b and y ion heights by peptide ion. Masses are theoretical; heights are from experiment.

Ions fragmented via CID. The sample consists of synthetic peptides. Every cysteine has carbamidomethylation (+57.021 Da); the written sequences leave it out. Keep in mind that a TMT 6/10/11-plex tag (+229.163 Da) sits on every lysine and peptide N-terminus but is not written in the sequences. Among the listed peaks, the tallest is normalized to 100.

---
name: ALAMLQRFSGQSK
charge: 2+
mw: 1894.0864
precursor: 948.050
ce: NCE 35
productMz: [301.207, 376.276, 414.291, 463.308, 485.328, 507.310, 519.798, 580.844, 583.828, 591.366, 616.369, 640.370, 648.388, 652.871, 705.890, 716.900, 729.453, 735.420, 741.408, 760.416, 797.950, 857.512, 882.488, 1013.613, 1038.589, 1160.681, 1166.648, 1247.713, 1279.732, 1304.735, 1410.772, 1432.793, 1481.810, 1519.825, 1594.894]
rel_int: [38, 79, 73, 70, 97, 6, 14, 5, 6, 19, 90, 5, 62, 10, 8, 35, 62, 70, 17, 60, 49, 49, 100, 38, 35, 21, 30, 43, 36, 13, 43, 27, 49, 33, 21]
ion: ["b(1)", "y(1)", "b(2)", "y(2)", "b(3)", "b(7)^2", "y(7)^2", "b(8)^2", "y(8)^2", "y(3)", "b(4)", "y(9)^2", "y(4)", "b(10)^2", "y(10)^2", "b(11)^2", "b(5)", "y(5)", "y(11)^2", "b(12)^2", "y(12)^2", "b(6)", "y(6)", "b(7)", "y(7)", "b(8)", "y(8)", "b(9)", "y(9)", "b(10)", "y(10)", "b(11)", "y(11)", "b(12)", "y(12)"]

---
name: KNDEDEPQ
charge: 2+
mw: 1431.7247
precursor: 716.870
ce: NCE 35
productMz: [244.129, 373.172, 473.274, 530.787, 587.428, 595.309, 617.241, 643.835, 701.471, 816.498, 945.541, 1060.568, 1189.610]
rel_int: [7, 2, 5, 100, 4, 32, 2, 12, 4, 9, 1, 12, 21]
ion: ["y(2)", "y(3)", "b(4)^2", "b(5)^2", "b(1)", "b(6)^2", "y(5)", "b(7)^2", "b(2)", "b(3)", "b(4)", "b(5)", "b(6)"]

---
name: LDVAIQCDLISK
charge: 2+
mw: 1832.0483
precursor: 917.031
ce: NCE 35
productMz: [343.254, 376.276, 458.281, 463.308, 557.350, 576.392, 628.387, 688.394, 689.476, 741.471, 804.503, 869.529, 964.534, 1029.560, 1092.592, 1144.587, 1205.676, 1257.671, 1276.713, 1370.755, 1375.782, 1457.787, 1490.809]
rel_int: [12, 16, 100, 44, 43, 17, 73, 4, 74, 50, 17, 33, 35, 7, 45, 68, 35, 22, 41, 26, 42, 7, 18]
ion: ["b(1)", "y(1)", "b(2)", "y(2)", "b(3)", "y(3)", "b(4)", "y(10)^2", "y(4)", "b(5)", "y(5)", "b(6)", "y(6)", "b(7)", "y(7)", "b(8)", "y(8)", "b(9)", "y(9)", "b(10)", "y(10)", "b(11)", "y(11)"]

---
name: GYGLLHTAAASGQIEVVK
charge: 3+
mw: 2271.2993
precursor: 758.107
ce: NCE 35
productMz: [287.192, 287.710, 376.276, 435.755, 472.803, 475.344, 486.279, 501.313, 507.276, 521.798, 544.829, 557.316, 574.413, 580.348, 592.835, 615.866, 620.361, 636.351, 651.385, 664.862, 701.909, 703.455, 728.891, 733.445, 770.438, 785.433, 816.539, 849.954, 870.503, 883.522, 899.488, 912.033, 944.598, 949.023, 971.551, 1001.619, 1042.588, 1088.651, 1113.625, 1159.688, 1184.662, 1230.725, 1301.763, 1402.810]
rel_int: [1, 2, 31, 8, 6, 39, 14, 4, 2, 15, 3, 58, 23, 2, 54, 4, 7, 24, 5, 8, 5, 64, 100, 17, 3, 73, 29, 63, 7, 1, 80, 1, 12, 63, 4, 22, 3, 19, 4, 10, 5, 7, 2, 2]
ion: ["b(1)", "y(3)^2", "y(1)", "b(6)^2", "y(6)^2", "y(2)", "b(7)^2", "y(7)^2", "b(3)", "b(8)^2", "y(8)^2", "b(9)^2", "y(3)", "y(9)^2", "b(10)^2", "y(10)^2", "b(4)", "b(11)^2", "y(11)^2", "b(12)^2", "y(12)^2", "y(4)", "b(13)^2", "b(5)", "y(13)^2", "b(14)^2", "y(5)", "b(15)^2", "b(6)", "y(15)^2", "b(16)^2", "y(16)^2", "y(6)", "b(17)^2", "b(7)", "y(7)", "b(8)", "y(8)", "b(9)", "y(9)", "b(10)", "y(10)", "y(11)", "y(12)"]

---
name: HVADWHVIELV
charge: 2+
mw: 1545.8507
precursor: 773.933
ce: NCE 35
productMz: [231.170, 473.297, 488.254, 537.335, 572.365, 594.330, 652.362, 658.851, 709.424, 715.393, 838.441, 895.504, 975.500, 1074.568, 1187.652]
rel_int: [1, 1, 24, 25, 6, 24, 20, 100, 6, 60, 6, 6, 5, 6, 1]
ion: ["y(2)", "y(4)", "b(6)^2", "b(3)", "y(5)", "b(8)^2", "b(4)", "b(9)^2", "y(6)", "b(10)^2", "b(5)", "y(7)", "b(6)", "b(7)", "b(8)"]

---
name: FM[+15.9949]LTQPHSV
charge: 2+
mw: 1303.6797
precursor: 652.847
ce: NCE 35
productMz: [342.177, 377.239, 439.230, 524.274, 550.792, 567.289, 594.308, 637.358, 668.336, 738.406, 866.464, 963.517, 1100.576]
rel_int: [4, 2, 31, 2, 84, 2, 80, 5, 1, 10, 100, 2, 1]
ion: ["y(3)", "b(1)", "y(4)", "b(2)", "b(7)^2", "y(5)", "b(8)^2", "b(3)", "y(6)", "b(4)", "b(5)", "b(6)", "b(7)"]

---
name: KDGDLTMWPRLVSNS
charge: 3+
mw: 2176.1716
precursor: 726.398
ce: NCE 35
productMz: [294.218, 351.731, 380.242, 437.755, 479.759, 494.297, 519.277, 544.821, 545.279, 587.428, 595.803, 610.341, 652.345, 675.378, 702.455, 703.381, 751.908, 759.477, 772.431, 829.958, 874.503, 886.500, 936.034, 958.510, 979.550, 987.588, 1036.572, 1088.635, 1089.551, 1190.599, 1219.676, 1303.683, 1405.755, 1475.731]
rel_int: [3, 33, 3, 100, 1, 11, 2, 16, 11, 6, 3, 25, 4, 6, 6, 26, 2, 1, 25, 3, 5, 2, 12, 17, 6, 4, 5, 2, 9, 6, 3, 20, 2, 9]
ion: ["b(1)^2", "b(2)^2", "b(3)^2", "b(4)^2", "y(8)^2", "b(5)^2", "y(5)", "b(6)^2", "y(9)^2", "b(1)", "y(10)^2", "b(7)^2", "y(11)^2", "y(6)", "b(2)", "b(8)^2", "b(9)^2", "b(3)", "y(7)", "b(10)^2", "b(4)", "b(11)^2", "b(12)^2", "y(8)", "b(13)^2", "b(5)", "b(14)^2", "b(6)", "y(9)", "y(10)", "b(7)", "y(11)", "b(8)", "y(13)"]

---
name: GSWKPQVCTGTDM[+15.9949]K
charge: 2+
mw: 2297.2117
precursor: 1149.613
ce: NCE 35
productMz: [374.224, 376.276, 523.311, 529.246, 560.303, 621.374, 638.338, 691.336, 701.389, 739.386, 780.424, 796.407, 830.948, 869.965, 888.461, 897.455, 917.561, 961.979, 963.005, 1006.521, 1014.614, 1057.486, 1241.741, 1284.613, 1381.665, 1401.771, 1502.819, 1559.840, 1660.888, 1738.923, 1775.915, 1922.950]
rel_int: [1, 10, 19, 3, 4, 4, 2, 1, 5, 2, 2, 7, 1, 13, 38, 5, 100, 8, 13, 6, 7, 11, 16, 3, 53, 5, 5, 2, 3, 4, 61, 1]
ion: ["b(2)", "y(1)", "y(2)", "y(7)^2", "b(3)", "b(7)^2", "y(3)", "y(10)^2", "b(8)^2", "y(4)", "b(10)^2", "y(5)", "b(11)^2", "y(11)^2", "b(12)^2", "y(6)", "b(4)", "b(13)^2", "y(12)^2", "y(13)^2", "b(5)", "y(7)", "b(7)", "y(9)", "y(10)", "b(8)", "b(9)", "b(10)", "b(11)", "y(11)", "b(12)", "b(13)"]

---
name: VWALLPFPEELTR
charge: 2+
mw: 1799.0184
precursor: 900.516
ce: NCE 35
productMz: [329.239, 389.251, 515.318, 518.293, 586.355, 643.361, 647.336, 699.439, 736.401, 744.389, 812.523, 891.457, 909.576, 988.510, 1056.644, 1101.594, 1214.678, 1282.740, 1285.715, 1411.782, 1471.794, 1625.914]
rel_int: [14, 3, 14, 7, 35, 1, 1, 59, 3, 8, 63, 11, 1, 100, 11, 30, 19, 2, 16, 2, 27, 2]
ion: ["b(1)", "y(3)", "b(2)", "y(4)", "b(3)", "y(11)^2", "y(5)", "b(4)", "y(12)^2", "y(6)", "b(5)", "y(7)", "b(6)", "y(8)", "b(7)", "y(9)", "y(10)", "b(9)", "y(11)", "b(10)", "y(12)", "b(12)"]

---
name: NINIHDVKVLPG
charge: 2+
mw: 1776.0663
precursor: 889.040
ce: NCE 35
productMz: [344.213, 457.297, 571.340, 684.424, 696.922, 742.502, 746.456, 802.998, 821.483, 841.571, 851.524, 936.510, 956.598, 1035.578, 1093.657, 1206.741, 1320.784]
rel_int: [2, 3, 4, 5, 14, 3, 35, 100, 3, 8, 3, 15, 2, 4, 5, 1, 2]
ion: ["b(1)", "b(2)", "b(3)", "b(4)", "b(8)^2", "y(5)", "b(9)^2", "b(10)^2", "b(5)", "y(6)", "b(11)^2", "b(6)", "y(7)", "b(7)", "y(8)", "y(9)", "y(10)"]

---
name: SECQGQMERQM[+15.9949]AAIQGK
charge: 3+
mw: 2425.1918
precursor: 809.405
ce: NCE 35
productMz: [433.297, 561.356, 624.358, 668.303, 674.440, 734.334, 745.477, 791.356, 846.940, 933.429]
rel_int: [25, 25, 50, 25, 25, 25, 100, 100, 75, 25]
ion: ["y(2)", "y(3)", "y(9)^2", "b(9)^2", "y(4)", "b(4)", "y(5)", "b(5)", "y(13)^2", "b(14)^2"]